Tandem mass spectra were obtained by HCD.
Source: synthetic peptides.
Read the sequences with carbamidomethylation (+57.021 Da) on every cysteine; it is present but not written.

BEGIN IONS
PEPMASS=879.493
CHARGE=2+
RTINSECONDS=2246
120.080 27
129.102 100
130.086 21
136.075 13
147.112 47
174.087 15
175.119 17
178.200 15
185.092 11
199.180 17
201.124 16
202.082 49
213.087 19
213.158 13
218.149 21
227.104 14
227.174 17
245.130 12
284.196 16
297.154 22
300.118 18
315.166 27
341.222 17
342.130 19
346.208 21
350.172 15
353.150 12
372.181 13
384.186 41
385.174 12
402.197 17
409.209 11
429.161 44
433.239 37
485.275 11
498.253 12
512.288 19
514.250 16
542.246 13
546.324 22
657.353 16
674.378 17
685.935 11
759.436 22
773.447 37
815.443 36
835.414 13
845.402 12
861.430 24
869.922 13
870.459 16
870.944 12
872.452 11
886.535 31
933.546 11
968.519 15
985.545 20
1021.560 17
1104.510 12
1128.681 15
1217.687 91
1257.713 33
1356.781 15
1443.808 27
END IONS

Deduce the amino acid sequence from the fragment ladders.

With a charge of 2+, the precursor at m/z 879.493 amounts to 1756.971 Da as a neutral molecule.

y series, read from the C-terminus, beginning at water plus a proton (19.018):
y1 147.112: +128.094 = K
y2 218.149: +71.037 = A
y? 346.208: +128.059 = a gap consistent with Q, or A + G
y? 433.239: +87.031 = S
y? 546.324: +113.085 = L/I
y? 674.378: +128.054 = Q
y? 773.447: +99.069 = V
y? 886.535: +113.088 = L/I
y? 1128.681: +242.146 = a gap consistent with E + L/I, or K + N
y? 1257.713: +129.032 = E
y? 1356.781: +99.068 = V
y? 1443.808: +87.027 = S
Interval from the last y ion to the full peptide (MH+): 314.17 = a gap consistent with K + W

The b ladder begins at 1.007 (a proton) and is read from the N-terminus:
b2 202.082: +201.075 = a gap consistent with N + S
b3 315.166: +113.084 = L/I
b4 402.197: +87.031 = S
b? 872.452: +470.255 = a stretch that the mass alone does not identify

These singly charged ions give only part of the sequence: {201.075}LSVE{242.146}LVQLS{128.059}AK. Read L as L or I.

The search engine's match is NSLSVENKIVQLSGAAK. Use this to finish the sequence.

NS weighs 201.075, for the gap of 201.075.
NK weighs 242.138, for the gap of 242.146.
GA weighs 128.059, for the gap of 128.059.
Total: 1756.968 Da calculated, 1756.971 Da from the precursor.

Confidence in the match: 99%
Fragment annotation: 147.112 is y1 +K, 218.149 is y2 +A, 346.208 is y4 +GA, 433.239 is y5 +S, 546.324 is y6 +L, 674.378 is y7 +Q, 773.447 is y8 +V, 886.535 is y9 +I, 1128.681 is y11 +NK, 1257.713 is y12 +E, 1356.781 is y13 +V, 1443.808 is y14 +S, 202.082 is b2 +NS, 315.166 is b3 +L, 402.197 is b4 +S, 872.452 is b8, 129.102 is y1-H2O, 130.086 is y1-NH3, 201.124 is y2-NH3, 657.353 is y7-NH3, 297.154 is b3-H2O, 384.186 is b4-H2O, 385.174 is b4-NH3, 174.087 is a2, 213.158 is internal-IV